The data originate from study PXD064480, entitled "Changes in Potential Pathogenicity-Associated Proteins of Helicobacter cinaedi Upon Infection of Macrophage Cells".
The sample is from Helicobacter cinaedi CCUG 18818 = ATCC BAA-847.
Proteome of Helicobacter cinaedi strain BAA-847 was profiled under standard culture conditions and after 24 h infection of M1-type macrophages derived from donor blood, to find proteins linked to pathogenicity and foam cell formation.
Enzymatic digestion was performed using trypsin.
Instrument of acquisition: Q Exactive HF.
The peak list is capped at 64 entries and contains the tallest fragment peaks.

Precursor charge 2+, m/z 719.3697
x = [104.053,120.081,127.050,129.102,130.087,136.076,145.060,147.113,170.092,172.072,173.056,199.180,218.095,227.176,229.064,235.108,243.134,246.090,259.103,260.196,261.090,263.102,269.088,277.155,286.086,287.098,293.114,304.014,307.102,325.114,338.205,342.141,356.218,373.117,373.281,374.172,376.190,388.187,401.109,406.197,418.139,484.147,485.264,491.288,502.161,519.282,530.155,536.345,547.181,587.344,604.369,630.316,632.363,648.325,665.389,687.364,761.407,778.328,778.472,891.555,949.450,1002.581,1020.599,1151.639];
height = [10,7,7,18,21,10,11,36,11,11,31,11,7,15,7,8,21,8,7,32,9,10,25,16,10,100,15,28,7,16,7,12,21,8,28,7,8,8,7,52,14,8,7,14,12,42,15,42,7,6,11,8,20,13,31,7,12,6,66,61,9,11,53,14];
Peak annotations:
| m/z | ion |
|---|---|
| 104.053 | immonium M |
| 129.102 | y1-H2O |
| 130.087 | y1-NH3 |
| 136.076 | immonium Y |
| 145.060 | a2 |
| 147.113 | y1 |
| 172.072 | int GN |
| 173.056 | b2 |
| 199.180 | int LL-CO |
| 218.095 | int NM-CO |
| 227.176 | int LL |
| 243.134 | int EL |
| 246.090 | int NM |
| 259.103 | a3 |
| 260.196 | y2 |
| 261.090 | int ME |
| 269.088 | b3-H2O |
| 277.155 | int YL |
| 287.098 | b3 |
| 293.114 | int EY |
| 356.218 | int ELL |
| 373.281 | y3 |
| 374.172 | int MEL |
| 388.187 | int LEY-H2O |
| 401.109 | b4-NH3 |
| 406.197 | int LEY |
| 418.139 | b4 |
| 485.264 | int ELLE |
| 519.282 | int LLEY |
| 530.155 | b5-NH3 |
| 536.345 | y4 |
| 547.181 | b5 |
| 665.389 | y5 |
| 778.472 | y6 |
| 891.555 | y7 |
| 1002.581 | y8-H2O |
| 1020.599 | y8 |
| 1151.639 | y9 |
Matches:
#1 DGNMELLEYLIK | secure, 99%
Share of listed intensity explained: 77%
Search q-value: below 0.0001
Protein's organism: Helicobacter cinaedi
Measured neutral mass: 1436.725 Da